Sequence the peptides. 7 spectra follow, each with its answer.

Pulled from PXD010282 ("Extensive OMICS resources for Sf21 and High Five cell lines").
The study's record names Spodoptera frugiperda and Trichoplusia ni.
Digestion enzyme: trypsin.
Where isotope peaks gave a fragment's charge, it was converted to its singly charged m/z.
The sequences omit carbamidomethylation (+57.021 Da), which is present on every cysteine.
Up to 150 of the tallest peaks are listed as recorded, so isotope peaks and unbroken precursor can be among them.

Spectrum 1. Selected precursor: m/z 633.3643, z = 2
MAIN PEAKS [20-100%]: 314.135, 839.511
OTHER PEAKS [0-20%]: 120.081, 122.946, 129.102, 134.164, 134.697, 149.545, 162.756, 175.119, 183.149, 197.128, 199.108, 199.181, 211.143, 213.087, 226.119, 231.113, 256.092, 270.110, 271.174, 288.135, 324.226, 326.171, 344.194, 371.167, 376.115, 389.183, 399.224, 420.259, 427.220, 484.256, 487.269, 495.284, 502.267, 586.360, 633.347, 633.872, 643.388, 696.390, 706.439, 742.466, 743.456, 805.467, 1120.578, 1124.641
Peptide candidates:
1. DPLTPAAAILQR (confidence 90%)
Calculated mass: 1264.7139 Da | Order taken from the database: D1-P2, P5-Q11
Matched peaks:
- 175.119: y1
- 183.149: int. PL-CO
- 199.108: int. TP
- 211.143: int. PL
- 213.087: b2
- 326.171: b3
- 399.224: a4
- 420.259: y8^2
- 427.220: b4
- 839.511: y8

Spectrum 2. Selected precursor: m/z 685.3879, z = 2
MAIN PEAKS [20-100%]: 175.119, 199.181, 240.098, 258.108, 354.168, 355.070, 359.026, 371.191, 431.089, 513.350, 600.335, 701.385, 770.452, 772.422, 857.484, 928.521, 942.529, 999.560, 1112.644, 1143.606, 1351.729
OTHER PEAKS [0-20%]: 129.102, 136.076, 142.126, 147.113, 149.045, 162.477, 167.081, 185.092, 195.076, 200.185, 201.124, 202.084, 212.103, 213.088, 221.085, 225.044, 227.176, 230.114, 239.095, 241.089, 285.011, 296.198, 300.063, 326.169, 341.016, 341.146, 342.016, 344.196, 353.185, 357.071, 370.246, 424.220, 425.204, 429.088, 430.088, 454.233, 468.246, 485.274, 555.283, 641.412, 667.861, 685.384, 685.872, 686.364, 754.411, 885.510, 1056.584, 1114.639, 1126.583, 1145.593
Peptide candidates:
1. ILSNGLATPDQLK (confidence 99%)
Calculated mass: 1368.7613 Da | Order taken from the database: P9-L12
Matched peaks:
- 129.102: y1-H2O
- 147.113: y1
- 199.181: a2
- 200.185: a2 13C
- 227.176: b2
- 296.198: b3-H2O
- 341.146: int. PDQ
- 370.246: y3-H2O
- 454.233: int. PDQL
- 468.246: b5-NH3
- 485.274: b5
- 600.335: y5
- 701.385: y6
- 754.411: y7-H2O
- 770.452: b8
- 772.422: y7
- 885.510: y8
- 942.529: y9
- 1056.584: y10
- 1126.583: y11-NH3
- 1143.606: y11

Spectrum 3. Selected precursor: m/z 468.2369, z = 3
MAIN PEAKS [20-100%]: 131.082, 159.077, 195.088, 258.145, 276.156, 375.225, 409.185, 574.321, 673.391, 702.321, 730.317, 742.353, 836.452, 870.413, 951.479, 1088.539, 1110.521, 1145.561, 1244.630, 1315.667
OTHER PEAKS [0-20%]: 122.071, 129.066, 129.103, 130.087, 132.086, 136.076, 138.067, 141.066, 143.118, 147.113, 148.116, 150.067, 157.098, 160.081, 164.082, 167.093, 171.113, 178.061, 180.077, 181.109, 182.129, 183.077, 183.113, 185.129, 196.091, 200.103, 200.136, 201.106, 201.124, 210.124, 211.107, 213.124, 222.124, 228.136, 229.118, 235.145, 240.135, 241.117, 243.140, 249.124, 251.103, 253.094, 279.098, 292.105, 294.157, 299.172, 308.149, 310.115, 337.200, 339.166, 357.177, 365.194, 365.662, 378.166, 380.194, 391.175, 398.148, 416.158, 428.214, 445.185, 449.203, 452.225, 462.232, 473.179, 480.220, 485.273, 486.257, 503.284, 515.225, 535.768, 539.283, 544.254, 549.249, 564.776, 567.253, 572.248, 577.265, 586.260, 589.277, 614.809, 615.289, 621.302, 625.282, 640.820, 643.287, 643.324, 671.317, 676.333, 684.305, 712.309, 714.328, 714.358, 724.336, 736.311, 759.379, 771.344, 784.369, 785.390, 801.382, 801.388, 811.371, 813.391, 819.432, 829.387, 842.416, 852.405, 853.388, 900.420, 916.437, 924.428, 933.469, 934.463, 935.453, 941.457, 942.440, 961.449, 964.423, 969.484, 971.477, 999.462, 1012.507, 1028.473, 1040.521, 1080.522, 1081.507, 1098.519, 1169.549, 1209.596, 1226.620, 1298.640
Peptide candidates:
1. SAVGHDYVAQVEK (confidence 99%)
Calculated mass: 1401.6888 Da | Order taken from the database: none
Matched peaks:
- 129.103: y1-H2O
- 130.087: y1-NH3
- 131.082: a2
- 132.086: a2 13C
- 136.076: imm(Y)
- 141.066: b2-H2O
- 143.118: int. AV-CO
- 147.113: y1
- 148.116: y1 13C
- 157.098: int. VG
- 159.077: b2
- 160.081: b2 13C
- 167.093: int. GH-CO
- 171.113: int. AV
- 195.088: int. GH
- 196.091: int. GH 13C
- 200.103: int. AQ
- 201.106: int. AQ 13C
- 201.124: int. VE-CO
- 211.107: int. VE-H2O
- 228.136: int. QV
- 229.118: int. VE
- 240.135: b3-H2O
- 243.140: y4-H2O^2
- 251.103: int. DY-CO
- 253.094: int. HD
- 258.145: b3
- 276.156: y2
- 279.098: int. DY
- 294.157: int. VGH
- 299.172: int. VAQ
- 310.115: int. GHD
- 337.200: y6^2
- 339.166: int. QVE-H2O
- 357.177: int. QVE
- 365.194: int. AVGH
- 365.662: b7^2
- 375.225: y3
- 378.166: int. DYV
- 409.185: int. VGHD
- 416.158: int. HDY
- 428.214: int. AQVE
- 449.203: int. DYVA
- 452.225: b5
- 462.232: parent-H2O^3
- 473.179: int. GHDY
- 485.273: y4-H2O
- 486.257: y4-NH3
- 503.284: y4
- 515.225: int. HDYV
- 535.768: y9-H2O^2
- 564.776: y10-NH3^2
- 567.253: b6
- 574.321: y5
- 673.391: y6
- 702.321: a7
- 712.309: b7-H2O
- 730.317: b7
- 801.388: a8
- 811.371: b8-H2O
- 819.432: y7-NH3
- 829.387: b8
- 836.452: y7
- 900.420: b9
- 933.469: y8-H2O
- 934.463: y8-NH3
- 951.479: y8
- 1028.473: b10
- 1088.539: y9
- 1110.521: b11-NH3
- 1145.561: y10
- 1226.620: y11-H2O
- 1244.630: y11
- 1298.640: y12-NH3
- 1315.667: y12

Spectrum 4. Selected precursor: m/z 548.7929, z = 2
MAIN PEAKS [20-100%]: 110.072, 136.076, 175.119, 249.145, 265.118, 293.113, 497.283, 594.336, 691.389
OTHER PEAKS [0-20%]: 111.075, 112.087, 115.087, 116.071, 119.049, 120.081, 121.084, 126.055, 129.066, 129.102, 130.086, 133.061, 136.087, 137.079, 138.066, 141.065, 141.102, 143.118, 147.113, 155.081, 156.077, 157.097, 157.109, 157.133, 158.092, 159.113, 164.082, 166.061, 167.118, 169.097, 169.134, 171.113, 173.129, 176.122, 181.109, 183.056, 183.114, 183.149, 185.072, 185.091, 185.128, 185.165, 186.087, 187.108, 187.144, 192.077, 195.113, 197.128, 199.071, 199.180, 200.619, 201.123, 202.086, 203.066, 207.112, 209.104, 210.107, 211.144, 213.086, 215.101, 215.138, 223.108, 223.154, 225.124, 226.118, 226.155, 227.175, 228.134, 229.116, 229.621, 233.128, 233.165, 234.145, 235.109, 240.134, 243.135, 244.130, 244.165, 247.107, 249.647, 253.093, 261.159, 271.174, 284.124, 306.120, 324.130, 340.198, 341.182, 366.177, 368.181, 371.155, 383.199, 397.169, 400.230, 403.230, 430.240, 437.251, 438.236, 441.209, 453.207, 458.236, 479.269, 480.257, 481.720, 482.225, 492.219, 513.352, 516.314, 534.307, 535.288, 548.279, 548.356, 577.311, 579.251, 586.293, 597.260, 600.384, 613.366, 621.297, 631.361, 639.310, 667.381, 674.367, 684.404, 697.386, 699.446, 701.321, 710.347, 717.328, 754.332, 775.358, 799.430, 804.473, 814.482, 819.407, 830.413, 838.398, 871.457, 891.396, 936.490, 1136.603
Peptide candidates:
1. YELPPPPAGR (confidence 99%)
Calculated mass: 1095.5713 Da | Order taken from the database: Y1-E2, P7-G9
Matched peaks:
- 112.087: imm(R-NH3)
- 129.066: int. AG
- 136.076: imm(Y)
- 137.079: imm(Y) 13C
- 141.102: int. PA-CO
- 157.109: y1-H2O
- 158.092: y1-NH3
- 167.118: int. PP-CO
- 169.097: int. PA
- 175.119: y1
- 176.122: y1 13C
- 183.149: int. LP-CO
- 195.113: int. PP
- 211.144: int. LP
- 215.138: int. EL-CO
- 225.124: int. EL-H2O
- 226.118: int. PAG
- 243.135: int. EL
- 249.145: y5^2
- 249.647: y5^2 13C
- 265.118: a2
- 293.113: b2
- 400.230: y4
- 480.257: y5-NH3
- 497.283: y5
- 577.311: y6-NH3
- 594.336: y6
- 674.367: y7-NH3
- 691.389: y7
- 804.473: y8

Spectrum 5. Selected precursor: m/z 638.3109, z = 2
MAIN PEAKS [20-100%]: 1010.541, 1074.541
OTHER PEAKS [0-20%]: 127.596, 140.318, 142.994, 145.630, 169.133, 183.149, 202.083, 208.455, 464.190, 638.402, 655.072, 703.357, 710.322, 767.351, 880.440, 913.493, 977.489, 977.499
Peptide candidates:
1. SNPPLGGAYM(ox)PR (confidence 90%)
Calculated mass: 1274.6078 Da | Order taken from the database: S1-N2, G6-R12
Matched peaks:
- 202.083: b2
- 703.357: y7-CH4SO
- 767.351: y7
- 880.440: y8
- 913.493: y9-CH4SO
- 977.489: y9
- 1010.541: y10-CH4SO
- 1074.541: y10

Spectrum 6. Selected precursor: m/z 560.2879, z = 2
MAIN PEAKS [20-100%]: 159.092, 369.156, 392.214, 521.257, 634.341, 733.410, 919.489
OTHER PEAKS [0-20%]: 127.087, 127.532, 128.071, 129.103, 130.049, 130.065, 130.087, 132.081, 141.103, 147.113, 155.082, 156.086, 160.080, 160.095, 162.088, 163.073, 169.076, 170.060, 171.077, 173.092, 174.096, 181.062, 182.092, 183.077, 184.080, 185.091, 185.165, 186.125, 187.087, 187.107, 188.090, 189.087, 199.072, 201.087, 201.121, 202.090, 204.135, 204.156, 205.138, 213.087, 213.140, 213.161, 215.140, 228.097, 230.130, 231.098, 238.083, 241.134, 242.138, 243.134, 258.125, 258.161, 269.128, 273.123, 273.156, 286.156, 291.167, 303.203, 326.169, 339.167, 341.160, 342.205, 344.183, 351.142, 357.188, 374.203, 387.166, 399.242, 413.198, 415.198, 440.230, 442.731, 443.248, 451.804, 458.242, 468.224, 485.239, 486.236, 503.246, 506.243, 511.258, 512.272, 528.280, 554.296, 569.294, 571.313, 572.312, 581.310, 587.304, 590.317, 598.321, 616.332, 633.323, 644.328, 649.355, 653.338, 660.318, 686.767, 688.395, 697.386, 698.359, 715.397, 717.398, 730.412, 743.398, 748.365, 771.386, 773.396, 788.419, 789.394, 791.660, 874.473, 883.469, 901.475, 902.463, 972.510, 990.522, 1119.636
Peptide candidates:
1. EAWVLETSGK (confidence 99%)
Calculated mass: 1118.5608 Da | Order taken from the database: none
Matched peaks:
- 129.103: y1-H2O
- 130.087: y1-NH3
- 147.113: y1
- 159.092: imm(W)
- 160.095: imm(W) 13C
- 171.077: int. TS-H2O
- 173.092: a2
- 174.096: a2 13C
- 183.077: b2-H2O
- 184.080: b2-H2O 13C
- 185.165: int. VL-CO
- 186.125: y2-H2O
- 187.107: y2-NH3
- 189.087: int. TS
- 201.087: b2
- 202.090: b2 13C
- 204.135: y2
- 205.138: y2 13C
- 213.087: int. ET-H2O
- 213.161: int. VL
- 215.140: int. LE-CO
- 230.130: int. AW-CO
- 231.098: int. ET
- 243.134: int. LE
- 258.125: int. AW
- 258.161: int. WV-CO
- 273.156: y3-H2O
- 286.156: int. WV
- 291.167: y3
- 326.169: int. LET-H2O
- 342.205: int. VLE
- 344.183: int. LET
- 369.156: b3-H2O
- 374.203: y4-H2O
- 387.166: b3
- 392.214: y4
- 399.242: int. WVL
- 443.248: int. VLET
- 458.242: a4
- 468.224: b4-H2O
- 486.236: b4
- 503.246: y5-H2O
- 521.257: y5
- 528.280: int. WVLE
- 581.310: b5-H2O
- 616.332: y6-H2O
- 634.341: y6
- 715.397: y7-H2O
- 733.410: y7
- 901.475: y8-H2O
- 902.463: y8-NH3
- 919.489: y8
- 972.510: y9-H2O
- 990.522: y9

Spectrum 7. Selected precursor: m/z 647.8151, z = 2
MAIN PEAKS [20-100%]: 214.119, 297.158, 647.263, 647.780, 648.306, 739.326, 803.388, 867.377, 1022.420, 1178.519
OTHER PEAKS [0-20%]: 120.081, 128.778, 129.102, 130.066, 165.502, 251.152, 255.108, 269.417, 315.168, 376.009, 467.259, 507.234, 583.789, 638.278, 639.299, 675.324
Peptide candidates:
1. VNTLQTMGQM(ox)R (confidence 95%)
Calculated mass: 1293.6169 Da | Order taken from the database: V1-N2, G8-R11
Matched peaks:
- 214.119: b2
- 297.158: b3-H2O
- 315.168: b3
- 507.234: y4
- 638.278: y5
- 639.299: parent-NH3^2
- 675.324: y6-CH4SO
- 739.326: y6
- 803.388: y7-CH4SO
- 867.377: y7